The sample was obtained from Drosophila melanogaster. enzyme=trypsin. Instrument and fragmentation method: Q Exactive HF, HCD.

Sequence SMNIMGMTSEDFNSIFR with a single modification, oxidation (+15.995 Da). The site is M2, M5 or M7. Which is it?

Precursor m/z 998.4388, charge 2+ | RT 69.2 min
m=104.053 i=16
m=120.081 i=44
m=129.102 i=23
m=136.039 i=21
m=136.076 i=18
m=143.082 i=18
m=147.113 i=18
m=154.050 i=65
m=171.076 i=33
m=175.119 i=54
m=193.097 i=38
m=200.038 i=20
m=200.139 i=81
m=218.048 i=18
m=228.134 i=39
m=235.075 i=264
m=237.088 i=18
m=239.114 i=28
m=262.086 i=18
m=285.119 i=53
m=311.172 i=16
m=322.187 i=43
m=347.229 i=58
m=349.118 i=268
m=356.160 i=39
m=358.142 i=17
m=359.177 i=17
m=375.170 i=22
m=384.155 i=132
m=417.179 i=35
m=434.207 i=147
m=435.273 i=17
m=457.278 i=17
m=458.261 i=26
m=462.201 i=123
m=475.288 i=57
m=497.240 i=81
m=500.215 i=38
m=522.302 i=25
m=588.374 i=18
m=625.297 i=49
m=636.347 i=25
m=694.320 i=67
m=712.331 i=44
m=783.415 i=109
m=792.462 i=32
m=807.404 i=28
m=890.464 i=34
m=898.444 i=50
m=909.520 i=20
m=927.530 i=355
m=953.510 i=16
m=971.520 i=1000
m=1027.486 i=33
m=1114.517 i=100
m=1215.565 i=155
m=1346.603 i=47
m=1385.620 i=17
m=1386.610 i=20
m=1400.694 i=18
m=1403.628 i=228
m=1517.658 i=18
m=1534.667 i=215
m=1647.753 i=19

M2 is the site: SM(ox)NIMGMTSEDFNSIFR. Agreement with b2 at 235.075, b3 at 349.118 and y13 at 1534.667 is found for M2 but not for M5. The ions b2 at 235.075, b3 at 349.118 and y12 at 1403.628 fit M2 and not M7.

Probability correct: 0.99
Annotation: 104.053 immonium M, 120.081 immonium F, 171.076 b2-CH4SO, 175.119 y1, 235.075 b2, 285.119 b3-CH4SO, 322.187 y2, 349.118 b3, 359.177 int(NIM), 375.170 int(M(ox)NI), 434.207 a4, 435.273 y3, 462.201 b4, 522.302 y4, 636.347 y5, 783.415 y6, 898.444 y7, 1027.486 y8, 1114.517 y9, 1215.565 y10, 1346.603 y11, 1385.620 y12-H2O, 1386.610 y12-NH3, 1403.628 y12, 1534.667 y13, 1647.753 y14